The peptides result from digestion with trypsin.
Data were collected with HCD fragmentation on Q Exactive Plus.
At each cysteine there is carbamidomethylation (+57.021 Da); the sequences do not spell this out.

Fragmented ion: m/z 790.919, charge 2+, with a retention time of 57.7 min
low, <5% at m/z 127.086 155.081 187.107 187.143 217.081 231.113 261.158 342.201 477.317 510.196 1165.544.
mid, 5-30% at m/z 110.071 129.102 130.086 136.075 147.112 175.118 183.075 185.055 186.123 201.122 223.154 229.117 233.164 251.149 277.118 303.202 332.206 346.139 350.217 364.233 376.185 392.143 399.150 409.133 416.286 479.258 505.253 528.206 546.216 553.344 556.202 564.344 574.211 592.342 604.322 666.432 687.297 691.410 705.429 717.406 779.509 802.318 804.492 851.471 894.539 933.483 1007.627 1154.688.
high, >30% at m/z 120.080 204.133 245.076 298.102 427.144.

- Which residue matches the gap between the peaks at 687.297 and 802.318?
  The peaks are 115.021 apart, matching aspartate (D) with residue mass 115.027.

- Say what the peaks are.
  - Imm-H, 110.071
- Imm-F, 120.080
- y1-H2O+, 129.102
- y1-NH3+, 130.086
- y1+, 147.112
- a2+, 155.081
- b2+, 183.075
- y2-H2O+, 186.123
- y2-NH3+, 187.107
- int. ID-CO, 201.122
- y2+, 204.133
- int. DE-CO, 217.081
- int. IH-CO, 223.154
- int. ID, 229.117
- int. FI-CO, 233.164
- int. DE, 245.076
- int. IH, 251.149
- int. FI, 261.158
- int. EF, 277.118
- b3+, 298.102
- y3+, 303.202
- int. IDL, 342.201
- int. HLV, 350.217
- int. LIH, 364.233
- int. FID, 376.185
- int. DEF, 392.143
- a4+, 399.150
- b4-H2O+, 409.133
- y4+, 416.286
- b4+, 427.144
- int. LIHL, 477.317
- int. DLIH, 479.258
- a5+, 546.216
- y5+, 553.344
- b5-H2O+, 556.202
- b5+, 574.211
- y6+, 666.432
- b6+, 687.297
- y7+, 779.509
- b7+, 802.318
- y8+, 894.539
- y9+, 1007.627
- y10+, 1154.688
- b10+, 1165.544

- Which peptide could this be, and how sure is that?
  (-17.03)-QADEFIDLIHLVGK
Conf.: 99%
Competing matches: none close

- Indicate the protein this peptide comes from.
  NYN domain-containing protein (LMG27198_31260, A0A9W6LT91, Methylocystis echinoides), residues 156 to 169 (shared; other genes: 1).

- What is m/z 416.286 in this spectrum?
  Identity of m/z 416.286: y4+ - the last 4 residues (LVGK), charge 1+.

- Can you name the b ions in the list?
  b2, b3, b4, b5, b6, b7 and b10.